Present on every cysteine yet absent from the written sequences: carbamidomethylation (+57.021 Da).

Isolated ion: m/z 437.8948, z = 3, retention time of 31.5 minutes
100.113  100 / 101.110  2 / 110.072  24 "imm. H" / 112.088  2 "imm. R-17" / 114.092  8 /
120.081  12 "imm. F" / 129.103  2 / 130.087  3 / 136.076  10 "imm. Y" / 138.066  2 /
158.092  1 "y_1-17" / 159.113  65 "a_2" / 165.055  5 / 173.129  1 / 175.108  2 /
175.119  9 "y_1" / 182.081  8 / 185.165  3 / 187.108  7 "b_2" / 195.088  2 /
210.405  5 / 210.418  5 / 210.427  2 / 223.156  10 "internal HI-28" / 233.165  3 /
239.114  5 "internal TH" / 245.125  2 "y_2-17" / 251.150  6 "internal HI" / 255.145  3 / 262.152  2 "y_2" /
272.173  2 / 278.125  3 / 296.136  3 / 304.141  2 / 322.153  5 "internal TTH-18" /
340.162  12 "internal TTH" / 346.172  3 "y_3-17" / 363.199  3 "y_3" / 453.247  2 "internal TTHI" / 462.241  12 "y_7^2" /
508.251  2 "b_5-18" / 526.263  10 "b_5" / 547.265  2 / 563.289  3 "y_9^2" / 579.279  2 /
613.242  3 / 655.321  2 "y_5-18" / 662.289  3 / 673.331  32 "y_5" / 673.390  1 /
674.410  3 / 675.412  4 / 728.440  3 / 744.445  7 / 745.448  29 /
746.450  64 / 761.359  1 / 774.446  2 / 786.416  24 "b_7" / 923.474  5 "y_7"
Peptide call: SVTTHIFYTSR [near certain, 99%]
PTMs: none
Formula: C59H90N16O18
Calculated mass: 1310.6619 Da
Bond coverage: 8 of 10
Measured neutral mass: 1310.663 Da
Order taken from the database: S1-V2

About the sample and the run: Sample from Macrostomum lignano. Recorded for this sample: strain: DV1; material: tail tissue; extract: deglycosylated. The digestion used trypsin. For these measurements the instrument was Q Exactive and fragmentation was done by HCD.